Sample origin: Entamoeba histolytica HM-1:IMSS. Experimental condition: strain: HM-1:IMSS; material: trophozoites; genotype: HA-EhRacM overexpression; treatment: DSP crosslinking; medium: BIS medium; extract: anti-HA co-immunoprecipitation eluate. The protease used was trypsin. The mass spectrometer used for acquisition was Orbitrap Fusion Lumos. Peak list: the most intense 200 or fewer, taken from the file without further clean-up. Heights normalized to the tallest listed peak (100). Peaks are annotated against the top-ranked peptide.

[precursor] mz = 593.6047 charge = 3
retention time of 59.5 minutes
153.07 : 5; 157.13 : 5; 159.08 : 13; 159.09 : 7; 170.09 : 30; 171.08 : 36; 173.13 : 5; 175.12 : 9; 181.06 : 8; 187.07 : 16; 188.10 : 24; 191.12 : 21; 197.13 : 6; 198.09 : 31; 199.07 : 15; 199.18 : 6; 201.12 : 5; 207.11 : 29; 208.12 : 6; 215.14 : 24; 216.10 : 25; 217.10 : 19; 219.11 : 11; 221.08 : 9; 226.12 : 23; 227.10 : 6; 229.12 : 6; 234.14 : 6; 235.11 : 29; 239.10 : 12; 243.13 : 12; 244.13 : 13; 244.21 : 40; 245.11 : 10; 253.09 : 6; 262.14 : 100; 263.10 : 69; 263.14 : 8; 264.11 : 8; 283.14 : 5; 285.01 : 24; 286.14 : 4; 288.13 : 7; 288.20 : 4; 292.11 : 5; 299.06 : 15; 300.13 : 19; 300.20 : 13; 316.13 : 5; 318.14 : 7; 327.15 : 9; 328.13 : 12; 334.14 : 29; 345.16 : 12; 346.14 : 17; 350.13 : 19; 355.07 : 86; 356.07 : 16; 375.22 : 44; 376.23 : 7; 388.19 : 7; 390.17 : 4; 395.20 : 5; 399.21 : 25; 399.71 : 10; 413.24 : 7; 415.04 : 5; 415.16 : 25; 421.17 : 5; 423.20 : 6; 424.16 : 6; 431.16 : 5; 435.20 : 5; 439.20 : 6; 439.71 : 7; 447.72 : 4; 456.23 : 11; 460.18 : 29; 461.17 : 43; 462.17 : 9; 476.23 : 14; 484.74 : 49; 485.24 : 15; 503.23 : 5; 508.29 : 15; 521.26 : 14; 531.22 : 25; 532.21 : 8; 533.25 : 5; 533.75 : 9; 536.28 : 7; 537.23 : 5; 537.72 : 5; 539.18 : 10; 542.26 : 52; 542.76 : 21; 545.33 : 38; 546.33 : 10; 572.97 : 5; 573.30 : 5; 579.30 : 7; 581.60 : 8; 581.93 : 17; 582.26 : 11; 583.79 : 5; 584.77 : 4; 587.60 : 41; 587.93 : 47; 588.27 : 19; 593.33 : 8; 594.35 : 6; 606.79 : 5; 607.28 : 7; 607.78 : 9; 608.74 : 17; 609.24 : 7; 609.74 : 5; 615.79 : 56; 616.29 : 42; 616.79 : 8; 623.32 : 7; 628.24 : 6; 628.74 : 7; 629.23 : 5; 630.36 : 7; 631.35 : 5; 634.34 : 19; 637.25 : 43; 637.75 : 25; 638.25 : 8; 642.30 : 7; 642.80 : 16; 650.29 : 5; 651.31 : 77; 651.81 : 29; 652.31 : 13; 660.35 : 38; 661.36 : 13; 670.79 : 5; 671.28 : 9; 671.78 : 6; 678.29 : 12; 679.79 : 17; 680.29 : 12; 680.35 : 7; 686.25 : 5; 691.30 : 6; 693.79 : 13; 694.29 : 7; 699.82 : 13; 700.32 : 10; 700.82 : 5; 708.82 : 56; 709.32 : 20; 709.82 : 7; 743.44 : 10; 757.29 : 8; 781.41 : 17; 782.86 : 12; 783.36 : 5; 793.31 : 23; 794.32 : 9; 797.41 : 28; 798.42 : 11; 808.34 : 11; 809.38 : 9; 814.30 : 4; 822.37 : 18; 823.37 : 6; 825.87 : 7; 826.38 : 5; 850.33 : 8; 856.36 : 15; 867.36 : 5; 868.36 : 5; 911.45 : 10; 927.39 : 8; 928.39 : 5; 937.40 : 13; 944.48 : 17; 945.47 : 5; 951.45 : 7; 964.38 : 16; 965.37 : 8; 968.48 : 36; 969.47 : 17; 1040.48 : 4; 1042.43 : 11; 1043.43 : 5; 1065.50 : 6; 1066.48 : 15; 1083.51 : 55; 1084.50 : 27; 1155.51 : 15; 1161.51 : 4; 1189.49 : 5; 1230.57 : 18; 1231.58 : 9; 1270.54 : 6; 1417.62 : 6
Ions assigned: y2 262.14, y3 375.22, y5 545.33, y6 660.35, y7 797.41, y7 2+ 399.21, y8 911.45, y8 2+ 456.23, y9 968.48, y9 2+ 484.74, y10 1083.51, y10 2+ 542.26, y11 1230.57, y11 2+ 615.79, y12 2+ 651.31, y13 2+ 708.82, y15 2+ 825.87, b2 216.10, y2-H2O 244.13, y2-NH3 245.11, y8-NH3 2+ 447.72, y9-NH3 951.45, y9-NH3 2+ 476.23, y10-H2O 1065.50, y10-NH3 1066.48, y10-H2O 2+ 533.25, y10-NH3 2+ 533.75, y11-H2O 2+ 606.79, y11-NH3 2+ 607.28, y12-H2O 2+ 642.30, y12-NH3 2+ 642.80, y13-H2O 2+ 699.82, b2-H2O 198.09, b2-NH3 199.07, b3-H2O 345.16, b3-NH3 346.14, b4-H2O 460.18, b4-NH3 461.17, b5-H2O 531.22, b5-NH3 532.21, b6-H2O 678.29, b7-H2O 793.31, b8-H2O 850.33, b9-H2O 964.38, b9-NH3 965.37, b11-H2O 2+ 608.74, b12-H2O 2+ 637.25, b13-H2O 2+ 693.79, b15-NH3 2+ 808.34, a2 188.10, prec-H2O 3+ 587.60, int. DA-CO 159.08, int. DA 187.07, int. AF-CO 191.12, int. LD-CO 201.12, int. SF-CO 207.11, int. SF-H2O 217.10, int. AF 219.11, int. LD 229.12, int. SF 235.11, int. HD 253.09, int. FD 263.10, int. DGI 286.14, int. FDA 334.14, int. SFD 350.13, int. SFDA 421.17, int. HDGI 423.20, int. DGNH 424.16, int. SF-CO isotope 208.12, y2 isotope 263.14, int. FD isotope 264.11, y3 isotope 376.23, y7 2+ isotope 399.71, b4-NH3 isotope 462.17, y9 2+ isotope 485.24, y10 2+ isotope 542.76, y5 isotope 546.33, prec-H2O 3+ isotope 587.93, prec-H2O 3+ 2nd isotope 588.27, y11-NH3 2+ isotope 607.78, b11-H2O 2+ isotope 609.24, b11-H2O 2+ 2nd isotope 609.74, y11 2+ isotope 616.29, y11 2+ 2nd isotope 616.79, b12-H2O 2+ isotope 637.75, b12-H2O 2+ 2nd isotope 638.25, y12 2+ isotope 651.81, y12 2+ 2nd isotope 652.31, y6 isotope 661.36, b13-H2O 2+ isotope 694.29, y13-H2O 2+ isotope 700.32, y13-H2O 2+ 2nd isotope 700.82, y13 2+ isotope 709.32, y13 2+ 2nd isotope 709.82, b7-H2O isotope 794.32, y7 isotope 798.42, y15 2+ isotope 826.38, y11 isotope 1231.58
Candidate: QSFDAFDGNHDGILDK [confident, 99%]
Molecular formula: C77H111N21O28; Error: +0.9 ppm; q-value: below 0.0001; Residues whose order the peaks leave open: G12-I13, D15-K16
Likely co-fragmented peptide: EIYFITGESK, 2+, precursor 593.80. Ions: y2 234.14, b2 243.13, y5 521.26, y6 634.34, y7 781.41, y8 944.48